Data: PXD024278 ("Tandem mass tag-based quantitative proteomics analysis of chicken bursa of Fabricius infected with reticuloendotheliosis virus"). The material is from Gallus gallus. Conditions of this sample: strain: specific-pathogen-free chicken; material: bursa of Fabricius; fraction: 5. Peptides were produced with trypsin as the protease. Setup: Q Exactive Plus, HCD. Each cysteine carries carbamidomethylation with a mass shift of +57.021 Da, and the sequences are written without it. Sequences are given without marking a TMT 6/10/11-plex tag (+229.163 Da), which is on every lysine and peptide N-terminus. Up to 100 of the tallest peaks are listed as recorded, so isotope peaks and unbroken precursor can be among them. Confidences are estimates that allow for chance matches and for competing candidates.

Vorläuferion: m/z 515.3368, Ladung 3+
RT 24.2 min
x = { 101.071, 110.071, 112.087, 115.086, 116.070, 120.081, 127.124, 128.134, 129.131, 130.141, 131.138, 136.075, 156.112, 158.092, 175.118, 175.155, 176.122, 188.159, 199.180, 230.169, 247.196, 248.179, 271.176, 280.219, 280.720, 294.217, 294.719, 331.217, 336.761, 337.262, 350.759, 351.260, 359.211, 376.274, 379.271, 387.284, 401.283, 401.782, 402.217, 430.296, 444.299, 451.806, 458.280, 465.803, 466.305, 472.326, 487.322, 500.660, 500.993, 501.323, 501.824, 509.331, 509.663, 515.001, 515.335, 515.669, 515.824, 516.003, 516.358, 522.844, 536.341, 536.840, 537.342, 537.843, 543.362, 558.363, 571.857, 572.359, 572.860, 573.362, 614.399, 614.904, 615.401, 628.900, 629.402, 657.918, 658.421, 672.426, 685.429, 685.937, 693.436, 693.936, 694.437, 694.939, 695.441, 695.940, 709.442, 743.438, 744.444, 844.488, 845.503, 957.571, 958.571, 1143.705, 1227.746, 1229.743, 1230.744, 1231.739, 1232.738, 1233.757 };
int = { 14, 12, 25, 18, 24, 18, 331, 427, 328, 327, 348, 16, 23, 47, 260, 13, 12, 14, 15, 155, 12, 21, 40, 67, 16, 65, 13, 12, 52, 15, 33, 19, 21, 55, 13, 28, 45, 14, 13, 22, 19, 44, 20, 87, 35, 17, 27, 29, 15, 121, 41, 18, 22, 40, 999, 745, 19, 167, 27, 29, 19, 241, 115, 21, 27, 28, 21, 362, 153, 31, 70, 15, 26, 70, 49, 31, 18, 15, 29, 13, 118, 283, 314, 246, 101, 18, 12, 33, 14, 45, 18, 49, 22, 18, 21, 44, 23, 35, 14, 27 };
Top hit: KLTEAAALLR
Chance of being right: 99%
Other possibilities: none close
Elemental formula: C64[13C]8H128N16[15N]2O18
Calculated mass: 1542.9863 Da
Explained intensity: 73%
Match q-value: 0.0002
Observed mass: 1542.989 Da
What each peak is: 515.335 precursor 3+ | 515.669 precursor 3+ 13C | 128.134 reporter ion | 572.359 b7 2+ | 131.138 reporter ion | 127.124 reporter ion | 129.131 reporter ion | 130.141 reporter ion | 175.118 y1 | 536.840 b6 2+ | 516.003 precursor 3+ 13C2 | 230.169 whole tag | 572.860 b7 2+ 13C | 501.323 b5 2+ | 537.342 b6 2+ 13C | 465.803 b4 2+ | 628.900 b8 2+ | 614.399 y6 | 294.217 b1 2+ | 957.571 y9 | 629.402 b8 2+ 13C | 158.092 y1-NH3 | 844.488 y8 | 401.283 y3 | 501.824 b5 2+ 13C | 271.176 y2-NH3 | 466.305 b4 2+ 13C | 743.438 y7 | 350.759 b2 2+ | 573.362 b7 2+ 13C2 | 543.362 y5 | 615.401 y6 13C | 112.087 imm(R-NH3) | 958.571 y9 13C | 509.663 precursor-NH3 3+ | 537.843 b6 2+ 13C2 | 351.260 b2 2+ 13C | 1143.705 b7 | 509.331 precursor-H2O 3+ | 472.326 y4 | 744.444 y7 13C | 294.719 b1 2+ 13C | 176.122 y1 13C